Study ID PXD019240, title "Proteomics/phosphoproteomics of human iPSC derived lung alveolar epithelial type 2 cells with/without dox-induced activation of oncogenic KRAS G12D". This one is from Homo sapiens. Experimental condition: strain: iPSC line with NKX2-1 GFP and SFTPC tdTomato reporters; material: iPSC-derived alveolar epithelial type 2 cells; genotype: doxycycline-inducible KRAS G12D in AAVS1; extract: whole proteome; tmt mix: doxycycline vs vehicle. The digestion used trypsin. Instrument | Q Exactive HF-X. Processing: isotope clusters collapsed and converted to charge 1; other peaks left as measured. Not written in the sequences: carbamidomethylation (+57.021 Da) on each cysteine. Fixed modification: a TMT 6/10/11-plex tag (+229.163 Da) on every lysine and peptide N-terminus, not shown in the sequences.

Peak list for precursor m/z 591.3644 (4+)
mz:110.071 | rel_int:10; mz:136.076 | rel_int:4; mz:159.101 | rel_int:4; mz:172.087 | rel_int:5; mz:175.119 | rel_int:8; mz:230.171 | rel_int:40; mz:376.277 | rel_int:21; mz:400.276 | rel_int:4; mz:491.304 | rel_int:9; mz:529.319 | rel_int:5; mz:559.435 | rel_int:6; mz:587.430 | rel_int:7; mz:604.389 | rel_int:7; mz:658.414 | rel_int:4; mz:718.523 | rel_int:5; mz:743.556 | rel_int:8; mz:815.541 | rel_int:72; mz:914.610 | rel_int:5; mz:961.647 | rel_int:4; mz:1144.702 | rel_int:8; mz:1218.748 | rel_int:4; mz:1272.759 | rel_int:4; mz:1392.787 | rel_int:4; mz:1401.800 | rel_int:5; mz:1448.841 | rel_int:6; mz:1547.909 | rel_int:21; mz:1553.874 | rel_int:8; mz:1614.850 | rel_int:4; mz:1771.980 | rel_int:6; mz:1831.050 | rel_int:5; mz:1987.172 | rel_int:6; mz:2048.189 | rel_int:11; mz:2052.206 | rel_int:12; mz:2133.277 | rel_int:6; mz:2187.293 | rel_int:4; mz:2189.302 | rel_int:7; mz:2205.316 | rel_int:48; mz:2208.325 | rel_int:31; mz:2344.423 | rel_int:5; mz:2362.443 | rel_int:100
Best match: KLN(+0.98)VTEQEKIDK, near certain
Molecular formula: C94[13C]16H188N20[15N]4O31
Precursor error: -0.2 ppm
Bond coverage: 9 of 11
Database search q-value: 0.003
Protein: Alpha-enolase (ENO1, P06733)
Position in protein: 81-92
Order not shown by the fragments: L2-N3, T5-E6
Ion assignments:
230.171 → whole tag
376.277 → y1
491.304 → y2
559.435 → a1
587.430 → b1
604.389 → y3
815.541 → b3
914.610 → b4
961.647 → y4
1144.702 → b6
1218.748 → y6
1272.759 → b7
1401.800 → b8
1448.841 → y8
1547.909 → y9
1987.172 → b11
2362.443 → parent